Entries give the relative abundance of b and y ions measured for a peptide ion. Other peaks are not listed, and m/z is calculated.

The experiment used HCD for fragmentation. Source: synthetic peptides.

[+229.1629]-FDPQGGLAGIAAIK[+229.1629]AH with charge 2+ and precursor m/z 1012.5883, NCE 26
BEGIN PEAKS
156.077; 200 "y1"
377.239; 800 "b1"
492.266; 10000 "b2"
584.372; 1000 "y3"
697.456; 400 "y4"
717.377; 400 "b4"
766.959; 1300 "y14^2"
768.493; 500 "y5"
774.398; 300 "b5"
824.473; 500 "y15^2"
831.420; 300 "b6"
839.530; 900 "y6"
899.535; 2900 "b14^2"
935.054; 6499 "b15^2"
952.614; 200 "y7"
1009.636; 800 "y8"
1015.541; 500 "b8"
1072.562; 200 "b9"
1080.673; 500 "y9"
1185.646; 600 "b10"
1250.778; 300 "y11"
1256.684; 400 "b11"
1307.800; 500 "y12"
1327.721; 300 "b12"
1440.805; 300 "b13"
1532.911; 3601 "y14"
1647.938; 200 "y15"
END PEAKS

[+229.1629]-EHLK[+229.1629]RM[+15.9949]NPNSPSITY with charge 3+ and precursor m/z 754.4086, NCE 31
BEGIN PEAKS
182.081; 4700 "y1"
283.129; 10000 "y2"
359.213; 1000 "b1"
483.810; 300 "b4^2"
496.272; 200 "b2"
580.298; 1200 "y5"
692.400; 1200 "b7^2"
797.948; 1000 "b9^2"
841.464; 1899 "b10^2"
878.425; 400 "y8"
883.477; 200 "y13^2"
933.506; 4099 "b12^2"
952.007; 200 "y14^2"
990.048; 3301 "b13^2"
1040.572; 700 "b14^2"
END PEAKS

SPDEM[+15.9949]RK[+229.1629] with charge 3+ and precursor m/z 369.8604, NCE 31
BEGIN PEAKS
185.092; 1455 "b2"
266.692; 364 "y2^2"
340.210; 1637 "y3^2"
376.276; 1091 "y1"
404.731; 2727 "y4^2"
462.245; 10000 "y5^2"
510.771; 3091 "y6^2"
END PEAKS

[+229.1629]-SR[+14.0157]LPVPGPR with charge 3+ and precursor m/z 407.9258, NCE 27
BEGIN PEAKS
165.100; 100 "y3^2"
175.119; 900 "y1"
213.627; 1801 "y4^2"
244.163; 3999 "b2^2"
272.172; 100 "y2"
300.705; 1100 "b3^2"
311.687; 200 "y6^2"
329.193; 500 "y3"
349.232; 600 "b4^2"
368.229; 100 "y7^2"
398.766; 3899 "b5^2"
426.246; 10000 "y4"
447.292; 400 "b6^2"
475.803; 5000 "b7^2"
487.319; 200 "b2"
524.329; 1600 "b8^2"
525.314; 1500 "y5"
622.367; 2400 "y6"
735.451; 800 "y7"
796.524; 300 "b5"
END PEAKS

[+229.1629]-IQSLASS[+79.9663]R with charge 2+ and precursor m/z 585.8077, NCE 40
BEGIN PEAKS
175.119; 5498 "y1"
343.254; 7202 "b1"
471.313; 4500 "b2"
558.345; 10000 "b3"
671.429; 7500 "b4"
742.466; 7798 "b5"
828.361; 400 "y7"
829.498; 400 "b6"
END PEAKS

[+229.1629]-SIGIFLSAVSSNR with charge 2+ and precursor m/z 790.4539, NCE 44
BEGIN PEAKS
175.119; 6802 "y1"
289.162; 1100 "y2"
317.202; 10000 "b1"
376.194; 1600 "y3"
430.286; 3401 "b2"
463.226; 1600 "y4"
487.308; 8101 "b3"
562.294; 1100 "y5"
600.392; 8599 "b4"
633.331; 1100 "y6"
720.363; 1400 "y7"
747.460; 6099 "b5"
833.448; 1300 "y8"
860.544; 2500 "b6"
947.576; 2400 "b7"
980.516; 2300 "y9"
1150.621; 4099 "y11"
1263.706; 1100 "y12"
END PEAKS

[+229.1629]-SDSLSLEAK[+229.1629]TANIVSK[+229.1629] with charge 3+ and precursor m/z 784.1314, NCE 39
BEGIN PEAKS
317.202; 2100 "b1"
376.276; 10000 "y1"
432.229; 6401 "b2"
463.308; 6201 "y2"
519.261; 4299 "b3"
562.376; 3799 "y3"
632.345; 2700 "b4"
659.927; 500 "y8^2"
675.460; 1200 "y4"
695.403; 2100 "b9^2"
719.377; 5098 "b5"
745.927; 1300 "b10^2"
759.966; 400 "y10^2"
781.445; 900 "b11^2"
789.503; 1300 "y5"
832.461; 2000 "b6"
838.467; 4700 "b12^2"
860.540; 1700 "y6"
895.009; 700 "b13^2"
944.543; 1000 "b14^2"
960.083; 500 "y14^2"
961.504; 4199 "b7"
1032.541; 2200 "b8"
END PEAKS

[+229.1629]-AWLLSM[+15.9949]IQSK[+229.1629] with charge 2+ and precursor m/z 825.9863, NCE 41
BEGIN PEAKS
301.207; 9800 "b1"
376.276; 5498 "y1"
463.308; 3899 "y2"
487.287; 10000 "b2"
591.366; 3000 "y3"
600.371; 8198 "b3"
704.450; 1801 "y4"
713.455; 3899 "b4"
800.487; 3101 "b5"
947.522; 500 "b6"
1060.606; 200 "b7"
END PEAKS

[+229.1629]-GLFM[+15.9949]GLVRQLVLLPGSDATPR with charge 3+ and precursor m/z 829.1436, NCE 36
BEGIN PEAKS
175.119; 1000 "y1"
272.172; 1666 "y2"
287.192; 1000 "b1"
373.219; 333 "y3"
400.276; 1666 "b2"
400.698; 1333 "y8^2"
444.257; 10000 "y4"
547.344; 1000 "b3"
560.331; 1000 "b8^2"
680.902; 667 "b10^2"
703.337; 667 "y7"
730.436; 1333 "b11^2"
751.401; 667 "b5"
786.979; 2666 "b12^2"
800.390; 6665 "y8"
843.521; 3000 "b13^2"
864.485; 1000 "b6"
896.526; 1333 "y17^2"
913.474; 2000 "y9"
963.553; 667 "b7"
1021.587; 2000 "b17^2"
1026.558; 2333 "y10"
1043.578; 333 "y19^2"
1057.106; 333 "b18^2"
1107.630; 333 "b19^2"
1125.626; 1666 "y11"
1238.710; 1000 "y12"
1366.769; 1000 "y13"
END PEAKS

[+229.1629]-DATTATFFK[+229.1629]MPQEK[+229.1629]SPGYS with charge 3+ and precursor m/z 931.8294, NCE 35
BEGIN PEAKS
269.113; 741 "y2"
345.197; 6851 "b1"
416.234; 2593 "b2"
423.187; 2037 "y4"
510.219; 370 "y5"
517.282; 2593 "b3"
611.319; 741 "y9^2"
618.330; 2407 "b4"
689.367; 2407 "b5"
721.408; 10000 "b9^2"
786.928; 5742 "b10^2"
790.414; 2593 "b6"
855.468; 741 "y11^2"
867.477; 2037 "y6"
899.484; 1482 "b12^2"
929.003; 926 "y12^2"
937.483; 1666 "b7"
964.005; 1111 "b13^2"
996.520; 926 "y7"
1002.537; 370 "y13^2"
1053.061; 370 "y14^2"
1084.551; 1482 "b8"
1088.579; 926 "y15^2"
1124.578; 370 "y8"
1139.103; 370 "y16^2"
1142.634; 185 "b14^2"
1186.150; 370 "b15^2"
1189.627; 185 "y17^2"
1221.631; 4629 "y9"
1225.146; 741 "y18^2"
1352.672; 1296 "y10"
1441.809; 741 "b9"
1572.850; 555 "b10"
1709.930; 185 "y11"
END PEAKS